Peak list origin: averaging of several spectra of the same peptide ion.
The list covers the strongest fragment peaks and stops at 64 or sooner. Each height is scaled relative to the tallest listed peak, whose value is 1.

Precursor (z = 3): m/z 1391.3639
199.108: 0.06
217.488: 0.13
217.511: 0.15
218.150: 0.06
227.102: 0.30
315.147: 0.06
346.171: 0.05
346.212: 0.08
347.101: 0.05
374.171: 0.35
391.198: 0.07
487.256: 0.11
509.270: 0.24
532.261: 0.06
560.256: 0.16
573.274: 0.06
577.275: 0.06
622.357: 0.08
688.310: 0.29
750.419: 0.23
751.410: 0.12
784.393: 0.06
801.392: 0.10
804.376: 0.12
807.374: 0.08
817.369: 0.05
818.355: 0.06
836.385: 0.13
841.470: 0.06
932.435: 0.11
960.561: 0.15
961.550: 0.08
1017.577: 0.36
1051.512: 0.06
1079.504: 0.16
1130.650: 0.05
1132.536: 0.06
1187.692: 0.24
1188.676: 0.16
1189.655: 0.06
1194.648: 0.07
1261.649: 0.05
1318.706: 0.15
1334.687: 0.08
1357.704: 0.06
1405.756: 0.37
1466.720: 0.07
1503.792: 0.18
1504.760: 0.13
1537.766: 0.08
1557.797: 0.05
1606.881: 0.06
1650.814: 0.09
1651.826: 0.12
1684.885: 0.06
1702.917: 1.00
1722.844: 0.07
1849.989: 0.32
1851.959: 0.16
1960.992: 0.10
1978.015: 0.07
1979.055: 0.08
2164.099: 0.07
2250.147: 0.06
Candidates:
1) VHGN[+0.9840]GLSSYPHPKLM[+15.9949]PEFWQFPTVSMGLGPIGAIYQAK - high
Mods: deamidation on N4 and oxidation on M15; Bonds covered: 16 of 37; Protein match: Pyruvate dehydrogenase E1 component (aceE, P0AFG8); Species: Escherichia coli
Fragment annotation: y2 = 218.150; y3 = 346.212; y4 = 509.270; y5 = 622.357; y7 = 750.419; y9 = 960.561; y10 = 1017.577; y11 = 1130.650; y12 = 1187.692; y13 = 1318.706; y14 = 1405.756; y15 = 1504.760; y17 = 1702.917; y18 = 1849.989; y19 = 1978.015; y20 = 2164.099; b23^2+ = 1334.687; y17-18 = 1684.885; y19-17 = 1960.992; b11-18 = 1132.536; b13-18 = 1357.704; internal PT = 199.108; internal PE = 227.102; internal WQ = 315.147; internal FPT = 346.171; internal PEF = 374.171; internal PEFW = 560.256; internal PTVSMG = 573.274; internal PEFWQ = 688.310; y7 isotope = 751.410; y9 isotope = 961.550; y12 isotope = 1188.676

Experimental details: Origin (species): Escherichia coli. Method used for fragmentation: HCD.